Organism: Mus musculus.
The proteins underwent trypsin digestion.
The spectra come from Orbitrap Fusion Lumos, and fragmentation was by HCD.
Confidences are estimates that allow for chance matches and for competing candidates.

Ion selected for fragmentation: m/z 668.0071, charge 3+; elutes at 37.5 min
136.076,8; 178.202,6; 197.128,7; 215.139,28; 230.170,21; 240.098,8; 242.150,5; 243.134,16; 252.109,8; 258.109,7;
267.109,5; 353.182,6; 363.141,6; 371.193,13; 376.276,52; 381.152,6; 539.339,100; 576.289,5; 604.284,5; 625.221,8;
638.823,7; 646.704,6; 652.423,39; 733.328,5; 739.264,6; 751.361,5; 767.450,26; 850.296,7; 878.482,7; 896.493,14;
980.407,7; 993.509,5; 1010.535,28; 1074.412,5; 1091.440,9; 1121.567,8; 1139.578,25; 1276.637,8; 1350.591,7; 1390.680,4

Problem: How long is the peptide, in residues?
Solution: A total of 14 residues.

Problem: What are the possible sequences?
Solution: IEQLQNHENEDIYK[+229.1629]
Reliability: confident
Competing matches: nothing close

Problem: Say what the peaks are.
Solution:
  136.076 immonium Y
  215.139 a2
  230.170 intact tag
  240.098 int. EQ-H2O
  242.150 int. QL
  243.134 b2
  252.109 int. NH
  258.109 int. EQ
  267.109 int. HE
  353.182 b3-H2O
  363.141 int. NHE-H2O
  371.193 b3
  376.276 y1
  381.152 int. NHE
  539.339 y2
  638.823 y8++
  652.423 y3
  751.361 y10-NH3++
  767.450 y4
  878.482 y5-H2O
  896.493 y5
  993.509 y6-NH3
  1010.535 y6
  1121.567 y7-H2O
  1139.578 y7
  1276.637 y8
  1350.591 b11
  1390.680 y9

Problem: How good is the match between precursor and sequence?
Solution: With a calculated m/z of 668.0075, the error comes to -0.6 ppm.

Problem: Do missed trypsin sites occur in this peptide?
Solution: Zero missed sites.

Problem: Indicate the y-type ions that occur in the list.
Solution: y1, y2, y3, y4, y5, y6, y7, y8 and y9.